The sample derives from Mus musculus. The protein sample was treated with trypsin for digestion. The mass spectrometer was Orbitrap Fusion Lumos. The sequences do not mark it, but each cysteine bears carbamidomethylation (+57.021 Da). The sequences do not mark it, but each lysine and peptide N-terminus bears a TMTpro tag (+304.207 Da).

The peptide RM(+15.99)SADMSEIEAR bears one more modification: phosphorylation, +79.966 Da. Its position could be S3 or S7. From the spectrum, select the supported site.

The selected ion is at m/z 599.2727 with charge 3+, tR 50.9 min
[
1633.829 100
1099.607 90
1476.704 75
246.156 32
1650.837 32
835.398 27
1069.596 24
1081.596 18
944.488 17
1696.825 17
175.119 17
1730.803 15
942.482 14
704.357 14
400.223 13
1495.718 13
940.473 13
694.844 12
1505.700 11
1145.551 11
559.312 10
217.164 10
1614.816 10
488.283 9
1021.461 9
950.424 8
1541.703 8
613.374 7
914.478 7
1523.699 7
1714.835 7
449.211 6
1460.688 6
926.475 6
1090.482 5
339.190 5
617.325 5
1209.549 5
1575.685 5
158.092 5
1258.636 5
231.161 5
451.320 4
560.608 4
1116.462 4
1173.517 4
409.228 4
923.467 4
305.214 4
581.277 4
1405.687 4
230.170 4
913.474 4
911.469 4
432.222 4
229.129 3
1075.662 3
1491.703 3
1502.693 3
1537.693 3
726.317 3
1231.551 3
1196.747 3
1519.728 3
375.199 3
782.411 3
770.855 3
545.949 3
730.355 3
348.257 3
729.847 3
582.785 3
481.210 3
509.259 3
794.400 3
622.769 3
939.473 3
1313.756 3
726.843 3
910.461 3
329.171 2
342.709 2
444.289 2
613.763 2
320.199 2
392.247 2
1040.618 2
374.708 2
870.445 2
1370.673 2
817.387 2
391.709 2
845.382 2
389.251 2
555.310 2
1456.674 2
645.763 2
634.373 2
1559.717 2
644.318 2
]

The modification is on S3: RM(+15.99)S(+79.97)ADMSEIEAR. ion(s): y6 at 704.357, y7 at 835.398 and y9 at 1021.461 | fits: S3 | does not fit: S7.

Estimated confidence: very high
Labelled peaks:
- 158.092: y1-NH3
- 175.119: y1
- 229.129: y2-NH3
- 231.161: b1^2
- 246.156: y2
- 305.214: cleaved tag
- 339.190: b3-H3PO4^2
- 374.708: b4-H3PO4^2
- 375.199: y3
- 432.222: b5-H3PO4^2
- 481.210: b5^2
- 488.283: y4
- 617.325: y5
- 645.763: b8-H2O^2
- 704.357: y6
- 726.843: b10-H3PO4^2
- 817.387: y7-H2O
- 835.398: y7
- 950.424: y8
- 1021.461: y9
- 1090.482: y10-H3PO4